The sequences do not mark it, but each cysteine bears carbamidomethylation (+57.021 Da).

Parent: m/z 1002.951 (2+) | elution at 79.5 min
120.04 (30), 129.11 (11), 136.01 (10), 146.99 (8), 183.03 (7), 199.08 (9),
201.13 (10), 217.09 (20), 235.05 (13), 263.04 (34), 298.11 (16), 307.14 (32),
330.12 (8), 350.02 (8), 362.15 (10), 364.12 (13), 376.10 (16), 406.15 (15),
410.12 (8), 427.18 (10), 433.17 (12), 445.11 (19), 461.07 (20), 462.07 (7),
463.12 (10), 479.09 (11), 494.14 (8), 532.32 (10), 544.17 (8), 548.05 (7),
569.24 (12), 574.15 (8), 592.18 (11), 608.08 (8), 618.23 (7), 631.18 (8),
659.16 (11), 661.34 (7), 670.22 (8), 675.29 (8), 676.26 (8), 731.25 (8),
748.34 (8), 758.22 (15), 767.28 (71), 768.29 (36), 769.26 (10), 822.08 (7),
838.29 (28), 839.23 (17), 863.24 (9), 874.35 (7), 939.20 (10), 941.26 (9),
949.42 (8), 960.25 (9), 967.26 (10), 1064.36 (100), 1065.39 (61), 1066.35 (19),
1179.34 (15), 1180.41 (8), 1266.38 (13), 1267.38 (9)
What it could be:
- FDLSEFSDPEAPTYVCK (confidence 99%)
Modifications: only the fixed ones; Elemental formula: C90H129N19O31S; Explained intensity: 59%; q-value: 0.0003; Protein: MACPF domain-containing protein (A0A913X0H0); Position in protein: 369-385; Neutral mass: 2003.887 Da
Interpreted peaks:
120.04 (30) "?", 129.11 (11) "y1-H2O", 136.01 (10) "imm(Y)", 146.99 (8) "y1", 183.03 (7) "?", 199.08 (9) "?",
201.13 (10) "?", 217.09 (20) "?", 235.05 (13) "a2", 263.04 (34) "b2", 298.11 (16) "?", 307.14 (32) "y2",
330.12 (8) "?", 350.02 (8) "?", 362.15 (10) "?", 364.12 (13) "?", 376.10 (16) "b3", 406.15 (15) "y3",
410.12 (8) "?", 427.18 (10) "?", 433.17 (12) "?", 445.11 (19) "b4-H2O", 461.07 (20) "?", 462.07 (7) "?",
463.12 (10) "b4", 479.09 (11) "?", 494.14 (8) "?", 532.32 (10) "?", 544.17 (8) "?", 548.05 (7) "?",
569.24 (12) "y4", 574.15 (8) "b5-H2O", 592.18 (11) "b5", 608.08 (8) "?", 618.23 (7) "?", 631.18 (8) "?",
659.16 (11) "?", 661.34 (7) "?", 670.22 (8) "y5", 675.29 (8) "?", 676.26 (8) "?", 731.25 (8) "?",
748.34 (8) "?", 758.22 (15) "?", 767.28 (71) "y6", 768.29 (36) "y6 M+1", 769.26 (10) "?", 822.08 (7) "?",
838.29 (28) "y7", 839.23 (17) "y7 M+1", 863.24 (9) "?", 874.35 (7) "?", 939.20 (10) "?", 941.26 (9) "b8",
949.42 (8) "?", 960.25 (9) "?", 967.26 (10) "y8", 1064.36 (100) "y9", 1065.39 (61) "y9 M+1", 1066.35 (19) "?",
1179.34 (15) "y10", 1180.41 (8) "y10 M+1", 1266.38 (13) "y11", 1267.38 (9) "y11 M+1"

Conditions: Derived from Exaiptasia diaphana. Protease: trypsin. Run on Orbitrap Fusion Lumos, fragmented with HCD. Fragments were measured at unit resolution, so match them within 0.5 m/z.